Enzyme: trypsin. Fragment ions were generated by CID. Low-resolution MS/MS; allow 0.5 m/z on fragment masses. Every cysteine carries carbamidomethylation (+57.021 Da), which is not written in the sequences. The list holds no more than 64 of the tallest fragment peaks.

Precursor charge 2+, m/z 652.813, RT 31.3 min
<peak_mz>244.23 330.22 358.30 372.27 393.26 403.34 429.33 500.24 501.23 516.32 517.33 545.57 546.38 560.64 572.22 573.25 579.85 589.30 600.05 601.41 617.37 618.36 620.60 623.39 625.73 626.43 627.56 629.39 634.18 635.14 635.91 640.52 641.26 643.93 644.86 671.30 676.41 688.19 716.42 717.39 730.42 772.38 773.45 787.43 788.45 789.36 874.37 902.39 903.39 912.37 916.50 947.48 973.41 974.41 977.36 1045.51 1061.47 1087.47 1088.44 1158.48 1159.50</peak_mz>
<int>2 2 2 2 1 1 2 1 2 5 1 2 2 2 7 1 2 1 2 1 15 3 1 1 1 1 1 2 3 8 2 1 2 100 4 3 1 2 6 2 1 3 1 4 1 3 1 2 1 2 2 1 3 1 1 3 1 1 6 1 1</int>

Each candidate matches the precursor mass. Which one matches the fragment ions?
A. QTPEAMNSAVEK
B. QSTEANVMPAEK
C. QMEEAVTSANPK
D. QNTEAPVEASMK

C fits best. Number of matched b and y ions: 2 for A, 5 for B, 15 for C and 2 for D.

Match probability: 99%
Peak annotations: 358.30 = y3, 516.32 = y5, 617.37 = y6, 716.42 = y7, 787.43 = y8, 916.50 = y9, 1045.51 = y10, 789.36 = b7, 501.23 = b4-NH3, 572.22 = b5-NH3, 671.30 = b6-NH3, 772.38 = b7-NH3, 643.93 = prec-H2O^2+, 517.33 = y5 13C, 573.25 = b5-NH3 13C, 618.36 = y6 13C, 717.39 = y7 13C, 773.45 = b7-NH3 13C, 788.45 = y8 13C